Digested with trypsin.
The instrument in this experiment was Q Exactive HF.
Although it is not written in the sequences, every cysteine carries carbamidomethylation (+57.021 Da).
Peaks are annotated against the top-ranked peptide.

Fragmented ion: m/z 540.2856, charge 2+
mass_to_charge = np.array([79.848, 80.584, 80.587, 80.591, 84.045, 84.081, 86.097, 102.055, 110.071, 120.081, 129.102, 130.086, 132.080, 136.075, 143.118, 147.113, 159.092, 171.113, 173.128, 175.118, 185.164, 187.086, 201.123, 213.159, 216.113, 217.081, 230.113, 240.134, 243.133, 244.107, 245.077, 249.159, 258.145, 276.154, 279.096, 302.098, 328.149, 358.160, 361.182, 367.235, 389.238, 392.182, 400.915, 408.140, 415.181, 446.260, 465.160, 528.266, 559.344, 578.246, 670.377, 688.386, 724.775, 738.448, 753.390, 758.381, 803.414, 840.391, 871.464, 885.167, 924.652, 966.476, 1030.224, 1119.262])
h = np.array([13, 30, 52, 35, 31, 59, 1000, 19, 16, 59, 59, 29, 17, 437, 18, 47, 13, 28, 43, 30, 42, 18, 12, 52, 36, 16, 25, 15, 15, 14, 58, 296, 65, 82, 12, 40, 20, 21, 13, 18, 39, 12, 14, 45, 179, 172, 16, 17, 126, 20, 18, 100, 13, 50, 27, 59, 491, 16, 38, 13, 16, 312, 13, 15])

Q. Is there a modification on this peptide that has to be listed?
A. No, there is none to report.

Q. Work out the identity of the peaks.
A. 147.113 [y1], 276.154 [y2], 389.238 [y3], 446.260 [y4], 559.344 [y5], 688.386 [y6], 803.414 [y7], 966.476 [y8], 392.182 [b3], 129.102 [y1-H2O], 130.086 [y1-NH3], 258.145 [y2-H2O], 670.377 [y6-H2O], 249.159 [a2], 143.118 [internal LG-CO], 171.113 [internal LG], 217.081 [internal DE-CO], 243.133 [internal EL], 245.077 [internal DE], 279.096 [internal YD], 358.160 [internal DEL], 408.140 [internal YDE], 415.181 [internal DELG], 84.045 [Imm-E-H2O], 84.081 [Imm-K-NH3], 86.097 [Imm-L/I], 102.055 [Imm-E], 136.075 [Imm-Y]

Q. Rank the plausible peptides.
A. {"IYDELGIEK": "99%"}